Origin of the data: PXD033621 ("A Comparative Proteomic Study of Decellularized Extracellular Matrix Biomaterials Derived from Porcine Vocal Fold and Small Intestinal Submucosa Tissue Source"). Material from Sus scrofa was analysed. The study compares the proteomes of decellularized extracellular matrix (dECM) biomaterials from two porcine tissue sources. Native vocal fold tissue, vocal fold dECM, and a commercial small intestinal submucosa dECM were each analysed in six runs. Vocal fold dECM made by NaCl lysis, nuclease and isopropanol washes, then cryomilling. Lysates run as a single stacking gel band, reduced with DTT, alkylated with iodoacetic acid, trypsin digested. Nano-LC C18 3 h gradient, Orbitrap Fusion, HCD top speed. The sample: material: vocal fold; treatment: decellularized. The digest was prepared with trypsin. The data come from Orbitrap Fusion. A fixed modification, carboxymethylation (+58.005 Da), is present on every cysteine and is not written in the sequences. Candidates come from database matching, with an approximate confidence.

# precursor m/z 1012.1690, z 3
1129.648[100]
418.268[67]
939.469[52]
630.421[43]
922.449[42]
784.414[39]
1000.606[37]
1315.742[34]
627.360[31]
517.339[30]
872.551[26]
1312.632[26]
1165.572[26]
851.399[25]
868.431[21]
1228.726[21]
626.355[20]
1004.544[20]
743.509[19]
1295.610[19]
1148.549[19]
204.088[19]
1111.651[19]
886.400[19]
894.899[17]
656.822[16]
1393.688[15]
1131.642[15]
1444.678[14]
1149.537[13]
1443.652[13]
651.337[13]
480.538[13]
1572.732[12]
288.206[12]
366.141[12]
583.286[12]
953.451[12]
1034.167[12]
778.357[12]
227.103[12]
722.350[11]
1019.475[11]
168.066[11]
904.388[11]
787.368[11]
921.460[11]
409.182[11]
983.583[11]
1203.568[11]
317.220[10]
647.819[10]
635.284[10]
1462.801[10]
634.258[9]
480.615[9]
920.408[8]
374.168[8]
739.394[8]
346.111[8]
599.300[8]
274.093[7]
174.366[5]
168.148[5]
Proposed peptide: QFAAIHAEAPEFMEM[Oxidation]SVEQEILVTGIK 95%
Modified residues: oxidation on M15
Formula: C135H212N32O43S2
Theoretical neutral mass: 3033.4827 Da
Matched intensity: 70%
Cleavages seen: 18 of 26
Order taken from the database: Q1-A7, P10-E11, G25-I26
Assignments:
mz,ion
317.22,y3+
418.27,y4+
517.34,y5+
630.42,y6+
743.51,y7+
872.55,y8+
1000.61,y9+
1129.65,y10+
1228.73,y11+
1315.74,y12+
1462.80,y13+
1148.55,y20++
739.39,b7+
868.43,b8+
939.47,b9+
1165.57,b11+
583.29,b11++
1312.63,b12+
656.82,b12++
1443.65,b13+
722.35,b13++
1572.73,b14+
1444.68,b26++
983.58,y9-NH3+
1111.65,y10-H2O+
651.34,b6-NH3+
851.40,b8-NH3+
921.46,b9-H2O+
922.45,b9-NH3+
1019.48,b10-NH3+
1295.61,b12-NH3+
647.82,b12-H2O++
778.36,b14-NH3++
894.90,b16-H2O++
227.10,int PE
409.18,int HAEA
634.26,int PEFME